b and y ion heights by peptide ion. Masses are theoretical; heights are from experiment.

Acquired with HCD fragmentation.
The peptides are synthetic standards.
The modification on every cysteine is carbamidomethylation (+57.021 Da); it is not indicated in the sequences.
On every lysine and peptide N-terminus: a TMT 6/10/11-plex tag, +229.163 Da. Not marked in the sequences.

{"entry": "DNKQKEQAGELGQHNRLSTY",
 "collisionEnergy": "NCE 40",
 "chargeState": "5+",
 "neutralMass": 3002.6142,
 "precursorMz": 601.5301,
 "mz_array": [182.081,283.129,345.197,370.161,408.753,434.610,445.728,459.240,472.782,477.624,520.310,543.989,562.996,594.810,606.010,639.346,643.705,662.712,705.398,715.932,753.389,779.961,789.099,815.480,841.133,843.991,890.448,908.512,965.054,993.565,1018.506,1057.594,1075.528,1188.612],
 "intensity_array": [78.0,22.0,32.0,1.0,14.0,21.0,15.0,5.0,10.0,33.0,39.0,25.0,50.0,1.0,100.0,9.0,16.0,19.0,10.0,4.0,26.0,5.0,6.0,4.0,2.0,4.0,17.0,11.0,3.0,5.0,2.0,2.0,5.0,1.0],
 "assignment": ["y1","y2","b1","y3","b3++","b5+++","y7++","b2","b4++","b6+++","b7+++","b8+++","b9+++","y10++","b10+++","y5","b11+++","b12+++","b13+++","b6++","y6","b7++","b15+++","b8++","b16+++","b9++","y7","b10++","b11++","b12++","y8","b13++","y9","y10"]}

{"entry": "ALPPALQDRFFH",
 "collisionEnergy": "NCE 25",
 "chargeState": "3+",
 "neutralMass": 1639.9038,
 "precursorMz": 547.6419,
 "mz_array": [156.077,301.207,303.145,303.661,414.291,425.204,450.214,481.746,596.356,606.315,614.317,669.890,679.434,721.342,743.424,792.518,849.400,962.484,1033.521,1035.604,1130.574],
 "intensity_array": [59.0,4.0,4.0,12.0,37.0,6.0,1.0,11.0,10.0,4.0,8.0,17.0,38.0,13.0,100.0,8.0,20.0,11.0,9.0,6.0,5.0],
 "assignment": ["y1","b1","y2","y4++","b2","y6++","y3","y7++","b9++","y4","y10++","b10++","b5","y5","b11++","b6","y6","y7","y8","b8","y9"]}

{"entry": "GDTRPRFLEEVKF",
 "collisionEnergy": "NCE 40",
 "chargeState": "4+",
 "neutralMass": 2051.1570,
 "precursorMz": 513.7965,
 "mz_array": [166.086,287.192,330.187,376.231,402.219,434.577,440.753,456.764,477.591,523.344,550.989,586.841,622.413,651.362,697.406,715.883,751.455,765.417,880.498,883.494],
 "intensity_array": [8.0,4.0,2.0,3.0,100.0,1.0,4.0,1.0,4.0,26.0,65.0,1.0,8.0,3.0,13.0,4.0,5.0,1.0,2.0,3.0],
 "assignment": ["y1","b1","b4++","y4++","b2","b9+++","y5++","b6++","b10+++","y2","y11+++","b8++","y3","b9++","y9++","b10++","y4","b11++","y5","y12++"]}